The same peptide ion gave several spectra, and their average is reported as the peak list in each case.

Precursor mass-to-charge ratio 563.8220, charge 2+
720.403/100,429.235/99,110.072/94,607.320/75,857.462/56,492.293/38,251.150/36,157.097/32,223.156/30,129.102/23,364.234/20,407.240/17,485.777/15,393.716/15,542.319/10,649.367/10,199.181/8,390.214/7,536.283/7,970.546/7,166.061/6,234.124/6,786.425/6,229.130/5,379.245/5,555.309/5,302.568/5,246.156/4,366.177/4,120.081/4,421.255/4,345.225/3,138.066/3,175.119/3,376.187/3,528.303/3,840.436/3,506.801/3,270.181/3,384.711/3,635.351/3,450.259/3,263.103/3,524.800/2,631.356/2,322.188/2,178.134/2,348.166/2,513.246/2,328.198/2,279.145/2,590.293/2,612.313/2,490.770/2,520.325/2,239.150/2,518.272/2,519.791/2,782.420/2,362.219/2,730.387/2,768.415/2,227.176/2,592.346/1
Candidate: [Carbamyl]-LLHIDFVRA - secure
Modified residues: carbamylation on the N-terminus
Explained intensity: 84%
Matched peaks:
| m/z | ion |
|---|---|
| 110.07 | Imm-H |
| 120.08 | Imm-F |
| 129.10 | a1 |
| 157.10 | b1 |
| 223.16 | internal LH-28 |
| 229.13 | y2-17 |
| 246.16 | y2 |
| 251.15 | internal LH |
| 263.10 | internal DF |
| 270.18 | b2 |
| 328.20 | y3-17 |
| 345.23 | y3 |
| 364.23 | internal LHI |
| 366.18 | internal HID |
| 376.19 | internal IDF |
| 379.25 | a3 |
| 407.24 | b3 |
| 429.24 | y7(2+) |
| 485.78 | y8(2+) |
| 492.29 | y4 |
| 513.25 | internal HIDF |
| 518.27 | internal DFVR |
| 520.33 | b4 |
| 555.31 | precursor-17(2+) |
| 590.29 | y5-17 |
| 607.32 | y5 |
| 635.35 | b5 |
| 720.40 | y6 |
| 782.42 | b6 |
| 840.44 | y7-17 |
| 857.46 | y7 |
| 970.55 | y8 |

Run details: The biological source of the sample is Escherichia coli. The spectra were recorded with HCD fragmentation.